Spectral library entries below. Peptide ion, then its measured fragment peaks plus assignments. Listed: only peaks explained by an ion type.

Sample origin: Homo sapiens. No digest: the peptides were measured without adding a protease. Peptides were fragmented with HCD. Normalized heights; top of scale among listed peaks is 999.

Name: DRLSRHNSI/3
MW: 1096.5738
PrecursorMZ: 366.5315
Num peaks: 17
110.071 999 Imm-H
132.102 314 y1
219.135 225 y2
255.109 268 b2-NH3
272.137 145 b2
314.680 814 b5^2
374.207 106 b6-H2O^2
374.696 209 b6-NH3^2
383.209 917 b6^2
431.719 262 b7-NH3^2
440.230 846 b7^2
472.250 93 b4
474.744 147 b8-H2O^2
475.234 285 b8-NH3^2
483.745 397 b8^2
611.322 230 b5-NH3
628.351 445 b5
Probability: 99%

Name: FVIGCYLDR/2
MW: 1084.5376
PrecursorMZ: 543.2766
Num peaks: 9
120.081 394 Imm-F
136.076 207 Imm-Y
175.119 146 y1
219.150 634 a2
247.144 275 b2
669.300 102 y5
726.323 695 y6
839.409 999 y7
938.468 54 y8
Probability: 99%